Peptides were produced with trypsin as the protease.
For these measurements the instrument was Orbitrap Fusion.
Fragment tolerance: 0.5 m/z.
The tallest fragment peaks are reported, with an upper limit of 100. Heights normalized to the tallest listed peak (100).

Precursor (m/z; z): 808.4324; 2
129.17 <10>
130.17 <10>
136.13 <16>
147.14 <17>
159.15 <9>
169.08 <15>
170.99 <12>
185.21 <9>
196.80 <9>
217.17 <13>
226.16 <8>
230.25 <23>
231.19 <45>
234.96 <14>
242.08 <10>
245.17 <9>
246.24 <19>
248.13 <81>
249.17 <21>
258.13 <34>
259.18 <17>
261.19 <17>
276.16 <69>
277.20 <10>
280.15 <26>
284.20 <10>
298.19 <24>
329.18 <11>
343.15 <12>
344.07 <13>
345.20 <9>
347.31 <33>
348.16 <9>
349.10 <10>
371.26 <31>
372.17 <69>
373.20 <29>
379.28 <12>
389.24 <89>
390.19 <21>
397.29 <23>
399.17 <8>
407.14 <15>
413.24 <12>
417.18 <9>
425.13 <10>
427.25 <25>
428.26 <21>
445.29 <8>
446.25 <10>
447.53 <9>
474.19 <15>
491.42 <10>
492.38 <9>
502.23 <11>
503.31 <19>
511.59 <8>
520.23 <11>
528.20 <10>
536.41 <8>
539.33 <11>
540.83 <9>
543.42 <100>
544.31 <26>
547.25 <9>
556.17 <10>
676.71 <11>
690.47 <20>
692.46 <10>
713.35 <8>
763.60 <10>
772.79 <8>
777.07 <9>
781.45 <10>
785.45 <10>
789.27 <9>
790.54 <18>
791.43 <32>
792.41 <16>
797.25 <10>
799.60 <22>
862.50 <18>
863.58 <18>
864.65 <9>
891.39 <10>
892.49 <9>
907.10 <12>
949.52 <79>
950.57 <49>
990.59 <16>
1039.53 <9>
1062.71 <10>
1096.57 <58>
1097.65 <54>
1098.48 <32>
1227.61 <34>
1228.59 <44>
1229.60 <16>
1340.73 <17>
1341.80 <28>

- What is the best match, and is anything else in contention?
  QFLMFSATFPVTVK 0.99

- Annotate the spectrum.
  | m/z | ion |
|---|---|
| 543.42 | y5 |
| 389.24 | b3 |
| 248.13 | a2 |
| 949.52 | y9 |
| 372.17 | b3-NH3 |
| 276.16 | b2 |
| 1096.57 | y10 |
| 950.57 | y9 isotope |
| 1227.61 | y11 |
| 258.13 | b2-H2O |
| 347.31 | y3 |
| 791.43 | y7 |
| 371.26 | b3-H2O |
| 544.31 | y5 isotope |
| 799.60 | parent-H2O 2+ |
| 390.19 | b3 isotope |
| 690.47 | y6 |
| 246.24 | y2 |
| 503.31 | b4-NH3 |
| 862.50 | y8 |
| 147.14 | y1 |
| 1340.73 | y12 |
| 792.41 | y7 isotope |
| 502.23 | b4-H2O |
| 520.23 | b4 |
| 329.18 | y3-H2O |
| 446.25 | y4 |

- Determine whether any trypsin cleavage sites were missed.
  Missed sites: 0.

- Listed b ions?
  b2, b3 and b4.

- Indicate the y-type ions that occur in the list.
  y1, y2, y3, y4, y5, y6, y7, y8, y9, y10, y11 and y12.

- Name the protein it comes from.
  DEAD-box ATP-dependent RNA helicase 12 (RH12, Q9M2E0), residues 299 to 312.